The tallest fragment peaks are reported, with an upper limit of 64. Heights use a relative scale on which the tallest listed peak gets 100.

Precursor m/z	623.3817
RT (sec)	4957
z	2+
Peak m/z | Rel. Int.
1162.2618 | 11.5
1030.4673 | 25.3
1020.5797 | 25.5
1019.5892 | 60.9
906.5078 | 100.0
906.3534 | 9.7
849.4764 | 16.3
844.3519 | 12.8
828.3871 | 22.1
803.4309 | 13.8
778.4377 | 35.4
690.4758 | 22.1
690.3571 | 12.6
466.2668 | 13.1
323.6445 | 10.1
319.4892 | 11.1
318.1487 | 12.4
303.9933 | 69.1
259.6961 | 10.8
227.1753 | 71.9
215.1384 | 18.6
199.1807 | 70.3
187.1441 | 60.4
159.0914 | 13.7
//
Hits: {"LLIGAGALAYGVK": "90%"}
Modifications: none | Backbone bonds with an ion: 5 of 12 | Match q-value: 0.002 | Source protein: Prohibitin-2a isoform X1 (phb2a, A0AC58GFD7) | Protein positions: 33-45 | Species: Danio rerio | Precursor neutral mass: 1244.749 Da | Order not fixed by the main ion series: G6-A9, Y10-K13
Annotation:
mz,ion
906.5078,y10
227.1753,b2
199.1807,a2
1019.5892,y11
778.4377,y8
849.4764,y9
466.2668,y4

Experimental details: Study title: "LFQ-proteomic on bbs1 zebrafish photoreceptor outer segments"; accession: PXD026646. This sample is of Danio rerio origin. Cleaved with trypsin. Spectra from Q Exactive HF, fragmentation method HCD.